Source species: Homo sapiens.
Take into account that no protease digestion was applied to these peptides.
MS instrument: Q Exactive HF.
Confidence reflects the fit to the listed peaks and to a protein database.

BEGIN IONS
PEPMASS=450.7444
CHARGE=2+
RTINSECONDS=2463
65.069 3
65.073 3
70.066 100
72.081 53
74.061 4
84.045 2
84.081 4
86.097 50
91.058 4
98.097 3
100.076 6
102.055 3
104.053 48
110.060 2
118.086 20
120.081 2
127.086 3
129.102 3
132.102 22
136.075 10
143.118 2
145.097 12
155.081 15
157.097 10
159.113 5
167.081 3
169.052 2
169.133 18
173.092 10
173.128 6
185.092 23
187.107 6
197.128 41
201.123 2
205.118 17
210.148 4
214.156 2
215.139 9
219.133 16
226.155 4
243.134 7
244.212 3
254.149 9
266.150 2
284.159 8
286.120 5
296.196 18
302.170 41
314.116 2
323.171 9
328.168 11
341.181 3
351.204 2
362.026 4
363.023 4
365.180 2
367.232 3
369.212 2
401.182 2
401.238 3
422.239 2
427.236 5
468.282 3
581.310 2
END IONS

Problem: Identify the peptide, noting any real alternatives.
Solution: ATMPVVPSV (0.99)

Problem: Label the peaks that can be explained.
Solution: 70.066 = imm. P | 72.081 = imm. V | 74.061 = imm. T | 100.076 = y1-H2O | 104.053 = imm. M | 118.086 = y1 | 145.097 = a2 | 155.081 = b2-H2O | 157.097 = int. PS-CO | 167.081 = int. PS-H2O | 169.133 = int. PV-CO | 173.092 = b2 | 185.092 = int. PS | 187.107 = y2-H2O | 197.128 = int. PV | 205.118 = y2 | 284.159 = y3-H2O | 286.120 = b3-H2O | 296.196 = int. PVV | 302.170 = y3 | 328.168 = int. MPV | 401.182 = b4 | 401.238 = y4 | 427.236 = int. MPVV | 581.310 = b6-H2O

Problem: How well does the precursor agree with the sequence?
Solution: Error in ppm: -4.9 (calculated m/z 450.7466).

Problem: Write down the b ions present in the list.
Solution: b2 and b4.